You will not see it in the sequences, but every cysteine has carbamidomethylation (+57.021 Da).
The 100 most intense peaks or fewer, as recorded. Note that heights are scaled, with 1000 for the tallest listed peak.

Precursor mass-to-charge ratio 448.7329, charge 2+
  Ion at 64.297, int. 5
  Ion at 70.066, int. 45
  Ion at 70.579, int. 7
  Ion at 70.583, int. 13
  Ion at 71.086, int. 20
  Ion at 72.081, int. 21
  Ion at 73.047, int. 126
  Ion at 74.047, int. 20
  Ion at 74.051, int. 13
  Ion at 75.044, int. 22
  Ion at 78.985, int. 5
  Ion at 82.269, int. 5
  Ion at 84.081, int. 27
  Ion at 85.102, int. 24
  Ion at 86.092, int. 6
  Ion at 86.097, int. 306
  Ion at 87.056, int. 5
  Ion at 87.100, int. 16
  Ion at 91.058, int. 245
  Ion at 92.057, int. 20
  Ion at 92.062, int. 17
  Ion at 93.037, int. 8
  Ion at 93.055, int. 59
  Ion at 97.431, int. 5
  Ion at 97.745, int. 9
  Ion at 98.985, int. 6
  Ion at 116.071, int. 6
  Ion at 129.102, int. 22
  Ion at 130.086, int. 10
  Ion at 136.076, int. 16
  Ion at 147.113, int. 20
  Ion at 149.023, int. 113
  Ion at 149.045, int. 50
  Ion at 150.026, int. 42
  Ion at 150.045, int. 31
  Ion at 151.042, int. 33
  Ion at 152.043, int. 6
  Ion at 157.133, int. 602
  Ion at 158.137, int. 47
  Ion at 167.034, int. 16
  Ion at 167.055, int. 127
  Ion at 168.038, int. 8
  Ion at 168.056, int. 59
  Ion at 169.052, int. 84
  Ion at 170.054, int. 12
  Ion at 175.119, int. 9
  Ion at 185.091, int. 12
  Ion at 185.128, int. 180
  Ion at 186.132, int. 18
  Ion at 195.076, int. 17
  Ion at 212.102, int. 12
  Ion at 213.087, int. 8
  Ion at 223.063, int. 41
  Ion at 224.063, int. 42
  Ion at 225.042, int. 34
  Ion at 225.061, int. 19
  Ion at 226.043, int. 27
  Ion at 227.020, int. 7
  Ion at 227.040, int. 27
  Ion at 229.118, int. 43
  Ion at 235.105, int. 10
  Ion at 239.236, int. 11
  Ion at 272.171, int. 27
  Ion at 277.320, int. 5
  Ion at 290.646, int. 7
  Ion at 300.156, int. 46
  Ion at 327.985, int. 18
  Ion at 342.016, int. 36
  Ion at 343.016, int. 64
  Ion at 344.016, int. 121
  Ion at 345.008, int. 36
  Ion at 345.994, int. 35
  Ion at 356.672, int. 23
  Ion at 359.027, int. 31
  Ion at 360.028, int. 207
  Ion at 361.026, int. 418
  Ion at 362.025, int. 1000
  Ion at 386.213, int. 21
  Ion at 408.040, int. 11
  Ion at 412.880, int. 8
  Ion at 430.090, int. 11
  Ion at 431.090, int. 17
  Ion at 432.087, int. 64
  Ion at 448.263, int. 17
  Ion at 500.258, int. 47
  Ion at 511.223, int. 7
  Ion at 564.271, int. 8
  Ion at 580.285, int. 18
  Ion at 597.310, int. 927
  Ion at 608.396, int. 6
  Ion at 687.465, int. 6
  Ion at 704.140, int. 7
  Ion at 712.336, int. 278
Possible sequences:
  AIDPNNPR (very strong)
Modifications: none
Molecular formula: C37H61N13O13
Monoisotopic mass: 895.4512 Da
Precursor mass error: +0.1 ppm
Bonds covered: 6 of 7
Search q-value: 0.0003
Neutral mass: 895.451 Da
Order taken from the database: A1-I2
Peak labels: 175.119 is y1; 272.171 is y2; 386.213 is y3; 500.258 is y4; 597.310 is y5; 712.336 is y6; 356.672 is y6^2+; 185.128 is b2; 300.156 is b3; 580.285 is y5-17; 290.646 is y5-17^2+; 157.133 is a2; 185.091 is int. DP-28; 212.102 is int. PN; 213.087 is int. DP; 229.118 is int. ID; 70.066 is P immonium; 86.097 is L/I immonium; 87.056 is N immonium; 87.100 is L/I immonium iso1; 158.137 is a2 iso1; 186.132 is b2 iso1

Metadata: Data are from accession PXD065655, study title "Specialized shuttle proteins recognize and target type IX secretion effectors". The sample was taken from Flavobacterium johnsoniae. Conditions of this sample: strain: CJ1827 (streptomycin-resistant derivative of ATCC 17061); material: cell lysate; medium: Casitone Yeast Extract (CYE); extract: anti-GFP co-immunoprecipitation after DSSO cross-linking. Digestion enzyme: trypsin. MS instrument: Q Exactive Plus. Charge deconvolution was applied to those fragments whose charge was readable.